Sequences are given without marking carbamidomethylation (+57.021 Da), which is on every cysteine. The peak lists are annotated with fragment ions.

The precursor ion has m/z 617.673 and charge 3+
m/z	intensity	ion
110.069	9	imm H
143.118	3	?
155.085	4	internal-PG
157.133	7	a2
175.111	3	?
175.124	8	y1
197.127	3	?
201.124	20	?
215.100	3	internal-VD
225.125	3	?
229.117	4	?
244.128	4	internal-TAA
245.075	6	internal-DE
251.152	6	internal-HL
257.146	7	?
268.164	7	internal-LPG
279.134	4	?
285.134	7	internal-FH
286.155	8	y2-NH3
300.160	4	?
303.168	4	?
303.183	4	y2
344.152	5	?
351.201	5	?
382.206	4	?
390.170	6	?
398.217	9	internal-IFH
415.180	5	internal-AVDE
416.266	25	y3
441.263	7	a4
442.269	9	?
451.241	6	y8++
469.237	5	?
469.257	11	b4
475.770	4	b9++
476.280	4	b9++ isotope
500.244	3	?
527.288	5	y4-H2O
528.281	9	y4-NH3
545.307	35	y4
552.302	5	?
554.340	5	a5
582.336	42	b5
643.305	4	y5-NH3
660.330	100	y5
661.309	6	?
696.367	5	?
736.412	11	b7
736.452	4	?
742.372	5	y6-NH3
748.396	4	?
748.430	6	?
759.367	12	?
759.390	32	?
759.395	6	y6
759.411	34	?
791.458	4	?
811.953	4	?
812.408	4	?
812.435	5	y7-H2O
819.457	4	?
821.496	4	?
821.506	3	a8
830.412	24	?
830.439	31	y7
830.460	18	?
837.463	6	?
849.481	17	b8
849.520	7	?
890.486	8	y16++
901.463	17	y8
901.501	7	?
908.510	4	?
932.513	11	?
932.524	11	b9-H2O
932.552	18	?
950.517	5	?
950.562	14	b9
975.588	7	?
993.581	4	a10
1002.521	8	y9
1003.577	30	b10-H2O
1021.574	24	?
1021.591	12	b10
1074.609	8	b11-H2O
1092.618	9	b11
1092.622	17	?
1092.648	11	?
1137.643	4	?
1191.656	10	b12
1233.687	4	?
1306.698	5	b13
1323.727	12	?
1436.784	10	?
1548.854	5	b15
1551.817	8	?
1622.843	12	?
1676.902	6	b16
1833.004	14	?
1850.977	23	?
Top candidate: AIFHLPGLTAAVDELQR
Match probability: 0.99
Modified residues: none; Chemical formula: C84H135N23O24; Calculated mass: 1850.0050 Da; Bond coverage: 13 of 16; Stretches of unproven order: I2-H4, P6-G7

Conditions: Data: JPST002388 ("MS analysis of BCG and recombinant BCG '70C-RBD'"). Cleaved with trypsin. Measurements were performed with TripleTOF 5600 as the instrument.